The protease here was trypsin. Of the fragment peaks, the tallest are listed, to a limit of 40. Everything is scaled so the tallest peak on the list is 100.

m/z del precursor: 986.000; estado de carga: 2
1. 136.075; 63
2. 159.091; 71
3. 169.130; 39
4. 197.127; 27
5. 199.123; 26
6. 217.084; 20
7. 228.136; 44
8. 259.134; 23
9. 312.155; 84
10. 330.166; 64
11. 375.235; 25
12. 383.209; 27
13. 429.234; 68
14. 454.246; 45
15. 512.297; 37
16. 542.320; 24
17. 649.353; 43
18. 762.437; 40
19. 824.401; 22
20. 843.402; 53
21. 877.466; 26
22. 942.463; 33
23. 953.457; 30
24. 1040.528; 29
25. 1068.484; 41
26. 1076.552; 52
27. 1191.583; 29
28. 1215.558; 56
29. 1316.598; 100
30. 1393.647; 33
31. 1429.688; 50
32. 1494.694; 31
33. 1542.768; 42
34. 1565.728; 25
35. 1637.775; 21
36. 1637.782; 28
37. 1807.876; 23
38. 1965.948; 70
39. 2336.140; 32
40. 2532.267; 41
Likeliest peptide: DTLVLLTFDENETYGIK (confident, 99%)
Mods: none
Formula: C89H139N19O31
Calculated monoisotopic mass: 1969.9884 Da
Share of listed intensity explained: 42%
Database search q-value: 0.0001
Observed mass: 1969.985 Da
Identified fragments:
* 136.08 = imm Y
* 217.08 = b2
* 312.16 = b3-H2O
* 330.17 = b3
* 429.23 = b4
* 542.32 = b5
* 953.46 = y8
* 1068.48 = y9
* 1215.56 = y10
* 1316.60 = y11
* 1429.69 = y12
* 1542.77 = y13
* 1637.78 = b14-NH3
* 1807.88 = b16-NH3
Likely also present: VQDWTNVVVAYEPVWAIGTGLAATSDDAQDIHHSIR (4+), giving b2 228.14, y3 375.24, y4 512.30, y5 649.35, y6 762.44, b7 843.40, y7 877.47, b8 942.46, y9 1076.55, y10 1191.58, y12 1393.65, y13 1494.69, y14 1565.73